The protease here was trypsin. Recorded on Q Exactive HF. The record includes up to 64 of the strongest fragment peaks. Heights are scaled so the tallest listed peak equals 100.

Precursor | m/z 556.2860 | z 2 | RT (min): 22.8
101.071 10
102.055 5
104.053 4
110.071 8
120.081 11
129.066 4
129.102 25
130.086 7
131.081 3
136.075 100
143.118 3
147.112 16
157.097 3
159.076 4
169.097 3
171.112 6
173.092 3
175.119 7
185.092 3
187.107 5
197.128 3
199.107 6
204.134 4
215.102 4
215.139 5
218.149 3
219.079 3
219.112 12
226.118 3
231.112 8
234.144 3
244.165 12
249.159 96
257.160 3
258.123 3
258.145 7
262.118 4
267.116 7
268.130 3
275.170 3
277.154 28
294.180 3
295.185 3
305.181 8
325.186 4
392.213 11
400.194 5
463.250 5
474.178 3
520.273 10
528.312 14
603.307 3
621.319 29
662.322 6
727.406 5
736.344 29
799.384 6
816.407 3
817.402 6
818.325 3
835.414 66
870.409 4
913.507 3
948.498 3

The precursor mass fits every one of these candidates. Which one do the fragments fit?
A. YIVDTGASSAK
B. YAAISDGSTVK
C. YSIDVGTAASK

A, peptide YIVDTGASSAK. b and y ions that find a matching peak: 11 for A, 2 for B and 5 for C.

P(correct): 0.99
Peak labels: {"y1": 147.112, "y2": 218.149, "y3": 305.181, "y4": 392.213, "y5": 463.250, "y6": 520.273, "y7": 621.319, "y8": 736.344, "y9": 835.414, "y10": 948.498, "b2": 277.154, "y1-18": 129.102, "y1-17": 130.086, "y7-18": 603.307, "y9-18": 817.402, "a2": 249.159, "GA-28 internal": 101.071, "GA internal": 129.066, "TG-28 internal": 131.081, "TG internal": 159.076, "VD-28 internal": 187.107, "VD internal": 215.102, "imm(Y)": 136.075}